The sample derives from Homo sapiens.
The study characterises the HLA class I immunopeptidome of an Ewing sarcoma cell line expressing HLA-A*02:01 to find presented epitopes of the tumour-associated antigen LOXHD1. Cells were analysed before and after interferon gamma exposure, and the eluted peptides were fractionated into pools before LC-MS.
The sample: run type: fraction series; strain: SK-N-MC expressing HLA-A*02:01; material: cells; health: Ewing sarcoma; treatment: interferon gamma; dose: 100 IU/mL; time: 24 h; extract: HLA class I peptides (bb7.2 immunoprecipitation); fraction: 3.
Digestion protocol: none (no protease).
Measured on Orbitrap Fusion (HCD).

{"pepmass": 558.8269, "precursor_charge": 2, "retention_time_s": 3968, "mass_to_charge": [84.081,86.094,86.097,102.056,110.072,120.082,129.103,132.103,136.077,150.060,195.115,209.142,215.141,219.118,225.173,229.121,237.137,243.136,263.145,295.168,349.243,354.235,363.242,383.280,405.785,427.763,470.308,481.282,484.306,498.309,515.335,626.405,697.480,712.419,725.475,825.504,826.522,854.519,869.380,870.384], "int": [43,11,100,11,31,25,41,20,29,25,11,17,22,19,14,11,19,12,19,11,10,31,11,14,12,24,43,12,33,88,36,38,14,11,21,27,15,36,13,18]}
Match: RLLDKVELM - confident
Modifications: none | Chemical formula: C49H89N13O14S | Theoretical neutral mass: 1115.6373 Da | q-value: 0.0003 | Source protein: Mitochondrial pyruvate carrier 2 (MPC2, O95563) | Protein positions: 15-23 | Species: Homo sapiens | Order not shown by the fragments: R1-L3
Peak labels:
84.081 imm. K-NH3
86.097 imm. L/I
102.056 imm. E
150.060 y1
215.141 int EL-CO
229.121 int LD
243.136 int EL
263.145 y2
354.235 b6-H2O(2+)
363.242 b6(2+)
383.280 b3
427.763 b7(2+)
481.282 b4-NH3
484.306 b8(2+)
498.309 b4
626.405 b5
697.480 a6
725.475 b6
826.522 a7
854.519 b7